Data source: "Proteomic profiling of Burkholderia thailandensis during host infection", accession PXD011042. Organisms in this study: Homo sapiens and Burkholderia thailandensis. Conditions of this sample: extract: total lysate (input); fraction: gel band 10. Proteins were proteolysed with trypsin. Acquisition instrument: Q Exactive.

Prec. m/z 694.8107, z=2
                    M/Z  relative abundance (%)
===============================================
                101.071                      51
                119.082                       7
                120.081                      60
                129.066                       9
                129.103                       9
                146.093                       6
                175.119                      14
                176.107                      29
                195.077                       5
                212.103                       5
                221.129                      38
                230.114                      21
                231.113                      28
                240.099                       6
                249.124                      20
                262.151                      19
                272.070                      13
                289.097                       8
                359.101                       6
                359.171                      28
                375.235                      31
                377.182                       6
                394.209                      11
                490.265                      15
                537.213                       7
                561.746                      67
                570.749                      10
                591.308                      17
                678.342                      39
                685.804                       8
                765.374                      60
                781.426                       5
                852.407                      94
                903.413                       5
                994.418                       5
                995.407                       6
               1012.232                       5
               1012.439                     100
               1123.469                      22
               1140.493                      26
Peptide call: FTQC[Carbamidomethyl]SSSTDISR (prob. 99%)
Molecular formula: C55H89N17O23S | Share of listed intensity explained: 87% | Species: Burkholderia thailandensis | Order taken from the database: F1-T2
Peak identities:
* 101.071 = immonium Q
* 120.081 = immonium F
* 175.119 = y1
* 212.103 = TQ-H2O internal
* 221.129 = a2
* 230.114 = TQ internal
* 231.113 = b2-H2O
* 249.124 = b2
* 262.151 = y2
* 289.097 = QC[Carbamidomethyl] internal
* 359.171 = b3-H2O
* 375.235 = y3
* 377.182 = b3
* 490.265 = y4
* 537.213 = b4
* 561.746 = y10-H2O²⁺
* 570.749 = y10²⁺
* 591.308 = y5
* 678.342 = y6
* 685.804 = prec-H2O²⁺
* 765.374 = y7
* 852.407 = y8
* 994.418 = y9-H2O
* 995.407 = y9-NH3
* 1012.439 = y9
* 1123.469 = y10-NH3
* 1140.493 = y10